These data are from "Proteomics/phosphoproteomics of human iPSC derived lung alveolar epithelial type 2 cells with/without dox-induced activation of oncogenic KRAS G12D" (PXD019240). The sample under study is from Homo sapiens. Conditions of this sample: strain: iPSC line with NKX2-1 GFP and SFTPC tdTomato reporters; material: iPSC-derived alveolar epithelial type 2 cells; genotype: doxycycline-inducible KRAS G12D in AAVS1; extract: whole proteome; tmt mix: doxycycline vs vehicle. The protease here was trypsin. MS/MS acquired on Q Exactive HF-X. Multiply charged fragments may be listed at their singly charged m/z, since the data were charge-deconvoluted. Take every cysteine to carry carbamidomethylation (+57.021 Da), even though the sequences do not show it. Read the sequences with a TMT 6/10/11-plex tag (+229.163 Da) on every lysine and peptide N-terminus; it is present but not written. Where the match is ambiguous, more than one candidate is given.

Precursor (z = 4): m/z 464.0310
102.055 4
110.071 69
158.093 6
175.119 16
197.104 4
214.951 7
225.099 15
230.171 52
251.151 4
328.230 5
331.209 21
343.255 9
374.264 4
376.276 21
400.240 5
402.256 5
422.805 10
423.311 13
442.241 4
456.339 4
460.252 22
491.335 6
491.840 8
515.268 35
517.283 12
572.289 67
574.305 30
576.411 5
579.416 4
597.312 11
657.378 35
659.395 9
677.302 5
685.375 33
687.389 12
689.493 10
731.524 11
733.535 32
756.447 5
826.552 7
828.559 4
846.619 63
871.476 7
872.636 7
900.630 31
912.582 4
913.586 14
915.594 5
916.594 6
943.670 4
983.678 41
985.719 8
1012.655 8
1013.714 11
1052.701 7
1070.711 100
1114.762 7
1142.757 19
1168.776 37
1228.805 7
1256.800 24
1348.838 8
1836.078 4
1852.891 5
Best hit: IISKIENHEGVR - 99%
Modified residues: only the fixed ones
Molecular formula: C76[13C]8H143N21[15N]2O23
Calculated mass: 1852.0936 Da
Cleavages seen: 9 of 11
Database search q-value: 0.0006
From protein: Pyruvate kinase PKM (PKM, P14618)
Position in protein: 267-278
Taxon: Homo sapiens
Precursor neutral mass: 1852.095 Da
Order not shown by the fragments: S3-K4, G10-V11
Ion assignments: 102.055 [imm. E], 110.071 [imm. H], 158.093 [y1-NH3], 175.119 [y1], 230.171 [whole tag], 331.209 [y3], 343.255 [b1], 442.241 [y4-H2O], 456.339 [b2], 460.252 [y4], 597.312 [y5], 872.636 [a4], 900.630 [b4], 985.719 [a5], 1013.714 [b5], 1114.762 [a6], 1142.757 [b6], 1228.805 [a7], 1256.800 [b7]